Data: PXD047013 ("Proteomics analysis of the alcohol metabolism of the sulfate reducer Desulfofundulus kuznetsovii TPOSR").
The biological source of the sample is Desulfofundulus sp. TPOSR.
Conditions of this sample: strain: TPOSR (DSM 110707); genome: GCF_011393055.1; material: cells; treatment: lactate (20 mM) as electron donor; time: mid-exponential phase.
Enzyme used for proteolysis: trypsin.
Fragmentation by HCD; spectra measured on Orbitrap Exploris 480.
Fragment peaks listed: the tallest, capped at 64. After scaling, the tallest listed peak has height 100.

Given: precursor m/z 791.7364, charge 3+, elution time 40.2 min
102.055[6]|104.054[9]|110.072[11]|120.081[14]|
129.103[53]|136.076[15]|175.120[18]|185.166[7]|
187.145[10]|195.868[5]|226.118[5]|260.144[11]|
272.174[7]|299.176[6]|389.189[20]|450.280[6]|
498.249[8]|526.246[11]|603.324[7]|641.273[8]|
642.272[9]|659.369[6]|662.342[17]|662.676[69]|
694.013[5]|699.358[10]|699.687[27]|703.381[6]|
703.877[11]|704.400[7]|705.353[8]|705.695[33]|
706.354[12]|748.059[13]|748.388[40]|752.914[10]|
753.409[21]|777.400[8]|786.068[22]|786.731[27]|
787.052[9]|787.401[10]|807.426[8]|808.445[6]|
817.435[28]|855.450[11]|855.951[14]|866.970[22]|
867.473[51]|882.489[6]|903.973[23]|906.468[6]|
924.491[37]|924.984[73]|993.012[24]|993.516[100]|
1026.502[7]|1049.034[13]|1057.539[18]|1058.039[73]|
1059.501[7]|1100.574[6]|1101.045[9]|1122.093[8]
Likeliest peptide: MKEHDVEVEFTEAAREILAR - highly likely
Mods: none
Chemical formula: C102H165N29O34S
Monoisotopic mass: 2372.1794 Da
Measured neutral mass: 2372.187 Da
Stretches of unproven order: E9-E12, A13-A19
Peak assignments:
102.055[6] Imm-E|104.054[9] Imm-M|110.072[11] Imm-H|120.081[14] Imm-F|
129.103[53] ?|136.076[15] ?|175.120[18] y1|185.166[7] ?|
187.145[10] ?|195.868[5] ?|226.118[5] ?|260.144[11] b2|
272.174[7] ?|299.176[6] ?|389.189[20] b3|450.280[6] y8++|
498.249[8] a4|526.246[11] b4|603.324[7] ?|641.273[8] b5|
642.272[9] ?|659.369[6] ?|662.342[17] y17+++|662.676[69] ?|
694.013[5] ?|699.358[10] ?|699.687[27] ?|703.381[6] y12++|
703.877[11] ?|704.400[7] ?|705.353[8] ?|705.695[33] ?|
706.354[12] ?|748.059[13] y19+++|748.388[40] ?|752.914[10] y13++|
753.409[21] ?|777.400[8] ?|786.068[22] p-NH3+++|786.731[27] ?|
787.052[9] ?|787.401[10] ?|807.426[8] ?|808.445[6] ?|
817.435[28] y14++|855.450[11] ?|855.951[14] ?|866.970[22] y15++|
867.473[51] ?|882.489[6] ?|903.973[23] ?|906.468[6] ?|
924.491[37] y16++|924.984[73] ?|993.012[24] y17++|993.516[100] ?|
1026.502[7] ?|1049.034[13] y18-NH3++|1057.539[18] y18++|1058.039[73] ?|
1059.501[7] ?|1100.574[6] ?|1101.045[9] ?|1122.093[8] ?